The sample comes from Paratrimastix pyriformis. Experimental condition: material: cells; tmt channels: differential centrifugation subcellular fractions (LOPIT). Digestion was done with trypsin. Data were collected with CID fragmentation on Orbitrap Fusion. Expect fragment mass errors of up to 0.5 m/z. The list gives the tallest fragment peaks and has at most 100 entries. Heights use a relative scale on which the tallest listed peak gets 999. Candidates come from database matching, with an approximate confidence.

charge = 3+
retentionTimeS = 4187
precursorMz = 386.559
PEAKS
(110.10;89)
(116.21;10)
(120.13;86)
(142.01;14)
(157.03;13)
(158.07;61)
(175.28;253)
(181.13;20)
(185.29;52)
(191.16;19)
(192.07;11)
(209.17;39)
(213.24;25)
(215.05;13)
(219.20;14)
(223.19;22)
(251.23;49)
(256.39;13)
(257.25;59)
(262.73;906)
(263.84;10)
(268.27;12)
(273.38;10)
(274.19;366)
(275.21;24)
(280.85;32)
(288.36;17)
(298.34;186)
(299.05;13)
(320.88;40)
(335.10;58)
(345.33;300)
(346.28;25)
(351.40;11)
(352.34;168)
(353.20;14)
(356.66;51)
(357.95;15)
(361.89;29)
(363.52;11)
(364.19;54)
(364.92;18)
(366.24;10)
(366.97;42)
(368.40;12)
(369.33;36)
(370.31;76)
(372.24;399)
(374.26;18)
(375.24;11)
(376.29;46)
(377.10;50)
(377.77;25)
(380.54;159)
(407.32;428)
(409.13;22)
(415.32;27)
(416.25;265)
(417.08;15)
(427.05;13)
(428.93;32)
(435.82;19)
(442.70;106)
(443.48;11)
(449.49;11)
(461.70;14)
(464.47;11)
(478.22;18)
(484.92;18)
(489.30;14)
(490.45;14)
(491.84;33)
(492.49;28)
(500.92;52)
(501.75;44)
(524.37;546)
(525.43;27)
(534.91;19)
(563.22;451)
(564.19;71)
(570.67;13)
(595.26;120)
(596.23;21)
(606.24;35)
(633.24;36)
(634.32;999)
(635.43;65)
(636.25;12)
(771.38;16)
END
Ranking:
- (tmt)-DAFAHLVR - 99%
Elemental formula: C50[13C]4H85N14[15N]O13; Matched intensity: 72%; From protein: SWI/SNF chromatin-remodeling complex subunit snf22 (PAPYR_3958, A0ABQ8UT29); Position in protein: 450-457; Neutral mass: 1156.655 Da
What each peak is: 110.10 = immonium H, 120.13 = immonium F, 158.07 = y1-NH3, 175.28 = y1, 262.73 = y4²⁺, 274.19 = y2, 298.34 = y5²⁺, 345.33 = b1, 380.54 = prec-H2O³⁺, 407.32 = y7²⁺, 416.25 = b2, 417.08 = b2 iso1, 442.70 = b6²⁺, 492.49 = b7²⁺, 524.37 = y4, 525.43 = y4 iso1, 563.22 = b3, 564.19 = b3 iso1, 595.26 = y5, 596.23 = y5 iso1, 634.32 = b4, 635.43 = b4 iso1